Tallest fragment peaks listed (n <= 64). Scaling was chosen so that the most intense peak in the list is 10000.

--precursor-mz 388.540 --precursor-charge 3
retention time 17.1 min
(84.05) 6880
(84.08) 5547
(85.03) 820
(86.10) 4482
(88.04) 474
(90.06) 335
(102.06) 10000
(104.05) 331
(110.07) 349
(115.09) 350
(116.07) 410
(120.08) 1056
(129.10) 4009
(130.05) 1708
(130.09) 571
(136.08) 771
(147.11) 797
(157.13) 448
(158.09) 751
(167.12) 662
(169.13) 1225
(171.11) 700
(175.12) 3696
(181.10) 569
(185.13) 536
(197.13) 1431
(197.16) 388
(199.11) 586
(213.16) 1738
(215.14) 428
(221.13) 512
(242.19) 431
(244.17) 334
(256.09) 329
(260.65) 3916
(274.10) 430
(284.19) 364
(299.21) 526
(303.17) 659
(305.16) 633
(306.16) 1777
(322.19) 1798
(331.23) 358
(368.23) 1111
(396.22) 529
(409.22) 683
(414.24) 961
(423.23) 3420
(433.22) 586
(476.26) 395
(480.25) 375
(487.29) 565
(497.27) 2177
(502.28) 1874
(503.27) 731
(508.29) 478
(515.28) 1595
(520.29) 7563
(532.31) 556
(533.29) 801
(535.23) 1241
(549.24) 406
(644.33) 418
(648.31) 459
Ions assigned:
- 175.12: y1 +R
- 322.19: y2 +F
- 423.23: y3 +T
- 520.29: y4 +P
- 260.65: y4^2
- 242.19: b2 +KL
- 299.21: b3 +G
- 414.24: b4 +D
- 515.28: b5 +T
- 644.33: b6 +E
- 158.09: y1-17
- 305.16: y2-17
- 502.28: y4-18
- 396.22: b4-18
- 199.11: b4-17^2
- 497.27: b5-18
- 487.29: a5
- 171.11: LG internal
- 256.09: GDT-18 internal
- 274.10: GDT internal
- 84.05: imm(E-18)
- 84.08: imm(K-17)
- 86.10: imm(L/I)
- 88.04: imm(D)
- 102.06: imm(E)
- 120.08: imm(F)
Sequence: KLGDTEPTFR
Assignment confidence: low, 50%
Also possible: KIGDTEPTFR (low, 50%)
Observed mass: 1162.598 Da

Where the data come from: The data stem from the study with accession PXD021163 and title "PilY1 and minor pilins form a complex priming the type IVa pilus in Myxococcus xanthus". Sample origin: Myxococcus xanthus DK 1622. Cells lysed in 2% SLS at 95 °C, reduced (TCEP), alkylated (iodoacetamide), acetone precipitated, trypsin digested, C18 desalted; nanoLC C18 120 min gradient on Q Exactive Plus, data-dependent MS/MS, label-free quantification (iBAQ). The sample: strain: DK1622 derivative. Proteins were subjected to digestion with trypsin.